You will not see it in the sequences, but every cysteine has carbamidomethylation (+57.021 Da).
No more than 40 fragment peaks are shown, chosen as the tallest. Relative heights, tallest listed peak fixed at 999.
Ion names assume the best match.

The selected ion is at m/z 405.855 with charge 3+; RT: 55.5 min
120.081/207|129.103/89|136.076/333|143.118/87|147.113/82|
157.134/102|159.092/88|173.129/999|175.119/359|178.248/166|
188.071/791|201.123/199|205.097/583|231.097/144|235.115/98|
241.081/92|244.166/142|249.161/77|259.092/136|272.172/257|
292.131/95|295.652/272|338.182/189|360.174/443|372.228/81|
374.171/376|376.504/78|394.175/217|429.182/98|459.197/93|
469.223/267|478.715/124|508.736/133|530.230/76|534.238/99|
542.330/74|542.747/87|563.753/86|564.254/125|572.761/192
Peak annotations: 136.076 is Imm-Y, 175.119 is y1+, 235.115 is y3++, 338.182 is y2+, 459.197 is y7++, 469.223 is y3+, 508.736 is y8++, 563.753 is y9-H2O++, 572.761 is y9++
Proposed peptide: AQVPLAEMYR + a calcium ion in place of two protons (+37.947 Da) (site open) (confidence 90%)

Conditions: Origin (species): Moorella thermoacetica ATCC 39073. The sample: strain: ATCC 39073. Digested with trypsin. The instrument in this experiment was Orbitrap Fusion Lumos; ions were fragmented by HCD.